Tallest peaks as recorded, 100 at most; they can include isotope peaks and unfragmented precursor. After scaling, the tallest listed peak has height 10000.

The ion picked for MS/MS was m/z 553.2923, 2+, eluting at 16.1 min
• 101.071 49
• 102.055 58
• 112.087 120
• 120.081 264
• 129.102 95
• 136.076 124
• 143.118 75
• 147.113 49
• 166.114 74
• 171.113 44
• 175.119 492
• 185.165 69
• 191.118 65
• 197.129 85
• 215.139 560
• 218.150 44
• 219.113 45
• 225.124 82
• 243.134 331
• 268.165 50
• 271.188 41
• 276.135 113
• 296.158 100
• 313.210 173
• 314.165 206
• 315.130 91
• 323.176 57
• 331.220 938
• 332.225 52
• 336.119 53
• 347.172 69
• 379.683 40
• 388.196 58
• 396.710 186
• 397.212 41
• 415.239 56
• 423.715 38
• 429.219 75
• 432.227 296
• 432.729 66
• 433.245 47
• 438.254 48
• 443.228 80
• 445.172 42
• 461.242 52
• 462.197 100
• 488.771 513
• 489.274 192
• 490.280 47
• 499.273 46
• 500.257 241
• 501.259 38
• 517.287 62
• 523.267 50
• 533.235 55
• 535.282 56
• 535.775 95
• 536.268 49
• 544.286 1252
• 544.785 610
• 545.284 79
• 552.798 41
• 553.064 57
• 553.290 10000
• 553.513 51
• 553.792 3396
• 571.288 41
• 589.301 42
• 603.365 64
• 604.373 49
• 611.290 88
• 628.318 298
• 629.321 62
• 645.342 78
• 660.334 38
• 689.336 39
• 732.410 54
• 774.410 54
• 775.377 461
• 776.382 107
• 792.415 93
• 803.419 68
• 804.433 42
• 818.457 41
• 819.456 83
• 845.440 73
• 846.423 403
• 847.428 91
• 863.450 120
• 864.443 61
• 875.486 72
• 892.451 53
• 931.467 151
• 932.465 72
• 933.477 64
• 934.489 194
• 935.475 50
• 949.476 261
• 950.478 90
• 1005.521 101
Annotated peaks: y1 +R at 175.12 | y2 +R at 331.22 | y4 +AD at 517.29 | y5 +Q at 645.34 | y5(2+) at 323.18 | y6 +F at 792.42 | y6(2+) at 396.71 | y7 +A at 863.45 | y7(2+) at 432.23 | y8(2+) +L at 488.77 | b2 +EL at 243.13 | b3 +A at 314.17 | b4 +F at 461.24 | b5 +Q at 589.30 | b6 +A at 660.33 | b7 +D at 775.38 | b8 +R at 931.47 | y2-H2O at 313.21 | y3-NH3 at 429.22 | y4-H2O at 499.27 | y4-NH3 at 500.26 | y5-NH3 at 628.32 | y6-H2O at 774.41 | y6-NH3(2+) at 388.20 | y7-H2O at 845.44 | y7-NH3 at 846.42 | y7-NH3(2+) at 423.72 | b2-H2O at 225.12 | b3-H2O at 296.16 | b4-H2O at 443.23 | b5-H2O at 571.29 | a1 at 102.06 | a2 at 215.14 | a4 at 433.25 | p-H2O(2+) at 544.29 | p(2+) at 553.29 | internal-AF-CO at 191.12 | internal-AF at 219.11 | internal-FQ at 276.14 | internal-QAD at 315.13 | internal-AFQ at 347.17 | internal-FQAD at 462.20 | immonium Q at 101.07 | immonium R-NH3 at 112.09 | immonium F at 120.08 | y2 isotope at 332.23 | y6(2+) isotope at 397.21 | y7(2+) isotope at 432.73 | y8(2+) isotope at 489.27 | y4-NH3 isotope at 501.26 | p-H2O(2+) isotope at 544.79 | p-H2O(2+) 2nd isotope at 545.28 | p(2+) isotope at 553.79 | y5-NH3 isotope at 629.32 | b7 isotope at 776.38 | y7-NH3 isotope at 847.43 | b8 isotope at 932.47
Assignment: ELAFQADRR - near certain, 99%
Modified residues: none
Molecular formula: C47H76N16O15
From protein: Glyceraldehyde-3-phosphate dehydrogenase, type I (Celly_0009, F0REQ2)
Protein positions: 10-18
Observed mass: 1104.570 Da

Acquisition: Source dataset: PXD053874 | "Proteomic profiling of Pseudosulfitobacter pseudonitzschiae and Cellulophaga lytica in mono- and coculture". Organisms in this study: Cellulophaga lytica and Pseudosulfitobacter pseudonitzschiae. Sample conditions: material: cells from agar colonies; medium: RMAR agar (1.2% agar). Digestion was done with trypsin. Recorded with HCD fragmentation (instrument: Orbitrap Exploris 480).